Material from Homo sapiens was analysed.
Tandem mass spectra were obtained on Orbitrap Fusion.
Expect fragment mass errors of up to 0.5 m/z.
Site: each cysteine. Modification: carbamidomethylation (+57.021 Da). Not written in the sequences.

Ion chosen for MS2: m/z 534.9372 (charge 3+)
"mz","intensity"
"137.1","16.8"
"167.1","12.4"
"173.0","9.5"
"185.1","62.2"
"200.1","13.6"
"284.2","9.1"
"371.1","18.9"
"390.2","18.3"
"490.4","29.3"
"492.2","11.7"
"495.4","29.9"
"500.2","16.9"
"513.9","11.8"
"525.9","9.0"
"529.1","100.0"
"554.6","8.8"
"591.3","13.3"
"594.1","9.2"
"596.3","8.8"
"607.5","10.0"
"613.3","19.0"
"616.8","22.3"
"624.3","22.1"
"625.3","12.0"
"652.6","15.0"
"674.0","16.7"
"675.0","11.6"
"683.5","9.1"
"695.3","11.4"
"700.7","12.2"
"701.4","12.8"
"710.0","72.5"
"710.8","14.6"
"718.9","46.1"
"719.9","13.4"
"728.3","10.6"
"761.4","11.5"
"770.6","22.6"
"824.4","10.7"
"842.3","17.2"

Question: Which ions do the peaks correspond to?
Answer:
185.1 → y1 +R(+10.01)
371.1 → y3 +AD
500.2 → y4 +E
613.3 → y5 +L
390.2 → y6++ +R(+10.01)
490.4 → y8++ +AE
554.6 → y9++ +E
683.5 → y11++ +QE
718.9 → y12++ +A
624.3 → b5
695.3 → b6 +A
824.4 → b7 +E
616.8 → b10++ +R(+10.01)LE
652.6 → b11++ +A
710.0 → b12++ +D
167.1 → y1-H2O
596.3 → y5-NH3 or a5
529.1 → parent-H2O+++
625.3 → b5 isotope

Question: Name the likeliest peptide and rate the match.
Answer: R(+10.01)AQEEAER(+10.01)LEADR(+10.01)
Estimated confidence: 99%